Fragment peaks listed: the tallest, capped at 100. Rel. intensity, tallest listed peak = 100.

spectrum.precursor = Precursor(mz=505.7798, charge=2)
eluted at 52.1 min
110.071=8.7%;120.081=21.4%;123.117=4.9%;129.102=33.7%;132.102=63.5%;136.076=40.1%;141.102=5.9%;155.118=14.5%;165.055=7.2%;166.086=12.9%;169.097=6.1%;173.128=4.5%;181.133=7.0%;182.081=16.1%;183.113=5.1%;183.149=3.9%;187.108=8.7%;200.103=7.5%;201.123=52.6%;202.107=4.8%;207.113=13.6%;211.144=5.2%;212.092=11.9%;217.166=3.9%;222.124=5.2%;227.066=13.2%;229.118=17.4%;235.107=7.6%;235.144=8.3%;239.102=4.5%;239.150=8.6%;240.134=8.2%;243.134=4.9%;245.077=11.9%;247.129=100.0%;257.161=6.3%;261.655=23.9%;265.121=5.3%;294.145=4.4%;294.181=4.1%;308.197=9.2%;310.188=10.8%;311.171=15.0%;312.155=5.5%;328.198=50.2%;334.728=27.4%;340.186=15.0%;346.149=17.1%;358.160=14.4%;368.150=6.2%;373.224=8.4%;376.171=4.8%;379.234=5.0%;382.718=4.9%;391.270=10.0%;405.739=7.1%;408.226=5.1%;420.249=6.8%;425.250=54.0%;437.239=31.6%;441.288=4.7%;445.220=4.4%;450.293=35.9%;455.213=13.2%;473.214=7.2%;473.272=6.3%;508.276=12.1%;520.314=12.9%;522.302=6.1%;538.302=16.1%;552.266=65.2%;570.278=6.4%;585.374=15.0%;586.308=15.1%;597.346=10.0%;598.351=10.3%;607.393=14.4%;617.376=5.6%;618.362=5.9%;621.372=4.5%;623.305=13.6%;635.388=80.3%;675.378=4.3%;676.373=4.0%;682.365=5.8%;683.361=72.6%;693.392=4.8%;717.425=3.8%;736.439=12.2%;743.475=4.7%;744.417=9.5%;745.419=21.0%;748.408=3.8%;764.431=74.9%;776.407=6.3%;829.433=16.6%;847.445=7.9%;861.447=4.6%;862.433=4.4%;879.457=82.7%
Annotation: [(132.102, "y1+ +I"), (247.129, "y2+ +D"), (376.171, "y3+ +E"), (586.308, "y5+ +PL"), (683.361, "y6+ +P"), (257.161, "b2+ +KQ"), (328.198, "b3+ +A"), (425.250, "b4+ +P"), (522.302, "b5+ +P"), (261.655, "b5++"), (635.388, "b6+ +L"), (764.431, "b7+ +E"), (382.718, "b7++"), (879.457, "b8+ +D"), (229.118, "y2-H2O+"), (358.160, "y3-H2O+"), (239.150, "b2-H2O+"), (240.134, "b2-NH3+"), (310.188, "b3-H2O+"), (311.171, "b3-NH3+"), (408.226, "b4-NH3+"), (617.376, "b6-H2O+"), (618.362, "b6-NH3+"), (861.447, "b8-H2O+"), (862.433, "b8-NH3+"), (607.393, "a6+"), (736.439, "a7+"), (141.102, "int(AP-CO)"), (169.097, "int(AP)"), (183.149, "int(PL-CO)"), (200.103, "int(QA)"), (211.144, "int(PL)"), (227.066, "int(ED-H2O)"), (243.134, "int(LE)"), (245.077, "int(ED)"), (308.197, "int(PPL)"), (340.186, "int(PLE)"), (379.234, "int(APPL)"), (437.239, "int(PPLE)"), (455.213, "int(PLED)"), (552.266, "int(PPLED)")]
Peptide matches: {"KQAPPLEDI": "very high"}
Formula: C45H75N11O15 | Matched intensity: 60% | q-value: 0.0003 | Protein match: Mitogen-activated protein kinase kinase kinase 8 (MAP3K8, P41279) | Residues: 345-353 | Protein's organism: Homo sapiens | Order taken from the database: K1-Q2

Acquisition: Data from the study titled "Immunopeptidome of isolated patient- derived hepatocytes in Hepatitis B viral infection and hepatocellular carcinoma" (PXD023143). Source species: Homo sapiens. Digestion: none; peptides measured without protease treatment. These are HCD spectra acquired on Orbitrap Fusion Lumos.